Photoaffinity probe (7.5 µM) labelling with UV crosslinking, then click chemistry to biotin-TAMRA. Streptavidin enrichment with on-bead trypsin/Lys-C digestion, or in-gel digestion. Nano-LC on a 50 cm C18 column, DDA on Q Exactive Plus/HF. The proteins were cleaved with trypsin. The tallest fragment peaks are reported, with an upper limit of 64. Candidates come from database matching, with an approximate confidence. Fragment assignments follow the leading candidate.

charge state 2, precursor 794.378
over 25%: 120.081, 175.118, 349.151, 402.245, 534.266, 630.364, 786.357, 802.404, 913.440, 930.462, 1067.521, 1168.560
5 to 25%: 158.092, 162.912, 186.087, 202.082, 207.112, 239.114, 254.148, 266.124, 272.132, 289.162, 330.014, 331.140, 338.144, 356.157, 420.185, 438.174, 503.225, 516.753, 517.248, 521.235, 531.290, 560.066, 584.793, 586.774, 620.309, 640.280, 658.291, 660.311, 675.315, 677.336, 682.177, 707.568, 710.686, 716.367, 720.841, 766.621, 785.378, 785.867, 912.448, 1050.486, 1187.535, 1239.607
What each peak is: {"120.081": "F immonium", "158.092": "y_1-NH3", "175.118": "y_1", "186.087": "internal NA", "202.082": "internal SN", "207.112": "a_2", "239.114": "internal TH", "266.124": "internal HQ", "272.132": "y_2-NH3", "289.162": "y_2", "331.140": "b_3-H2O", "349.151": "b_3", "402.245": "y_3", "420.185": "b_4", "438.174": "internal HQGD", "503.225": "b_5-H2O", "521.235": "b_5", "531.290": "y_4", "534.266": "y_9++", "584.793": "y_10++", "620.309": "y_11++", "630.364": "y_5", "640.280": "b_6-H2O", "658.291": "b_6", "677.336": "y_12++", "720.841": "y_13++", "785.378": "precursor-H2O++", "785.867": "precursor-NH3++", "786.357": "b_7", "802.404": "y_7", "912.448": "y_8-H2O", "913.440": "y_8-NH3", "930.462": "y_8", "1050.486": "y_9-NH3", "1067.521": "y_9", "1168.560": "y_10", "1239.607": "y_11"}
Peptide call: FSNATHQGDVELNR
Posterior probability: 0.99
Modifications: none
Elemental formula: C66H102N22O24
Explained intensity: 86%
Bonds covered: 12 of 13
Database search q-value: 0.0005
Organism: Echinicola pacifica
Stretches of unproven order: G8-D9